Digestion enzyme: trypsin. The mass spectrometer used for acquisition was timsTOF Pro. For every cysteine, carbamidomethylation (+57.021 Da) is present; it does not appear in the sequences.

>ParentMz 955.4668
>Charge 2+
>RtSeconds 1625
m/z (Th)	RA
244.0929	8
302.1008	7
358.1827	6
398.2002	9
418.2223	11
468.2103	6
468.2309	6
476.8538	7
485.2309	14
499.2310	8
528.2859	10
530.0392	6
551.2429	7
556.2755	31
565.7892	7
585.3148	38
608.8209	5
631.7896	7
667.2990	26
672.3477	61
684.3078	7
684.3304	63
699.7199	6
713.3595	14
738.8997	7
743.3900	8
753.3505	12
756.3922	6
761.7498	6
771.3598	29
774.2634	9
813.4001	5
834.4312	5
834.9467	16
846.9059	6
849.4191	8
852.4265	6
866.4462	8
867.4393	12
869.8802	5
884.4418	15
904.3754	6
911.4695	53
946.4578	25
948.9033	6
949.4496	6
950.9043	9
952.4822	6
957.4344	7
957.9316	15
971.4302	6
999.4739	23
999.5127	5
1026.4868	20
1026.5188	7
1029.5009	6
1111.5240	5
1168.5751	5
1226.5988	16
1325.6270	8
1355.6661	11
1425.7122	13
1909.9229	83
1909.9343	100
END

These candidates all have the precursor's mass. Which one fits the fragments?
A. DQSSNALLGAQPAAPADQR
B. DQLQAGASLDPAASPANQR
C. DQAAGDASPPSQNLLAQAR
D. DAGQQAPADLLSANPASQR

Best fit: B

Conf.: probable, 90%
Labelled peaks:
precursor 1909.9343
b7 684.3304
y6 672.3477
y9 911.4695
y5 585.3148
b5 556.2755
b8 771.3598
b7-NH3 667.2990
precursor-H2O^2 946.4578
b10 999.4739
y10 1026.4868
y12 1226.5988
b9 884.4418
b4 485.2309
y15^2 713.3595
y15 1425.7122
b8-H2O 753.3505
b2 244.0929
y7 743.3900
b9-H2O 866.4462
b14 1325.6270
b4-NH3 468.2103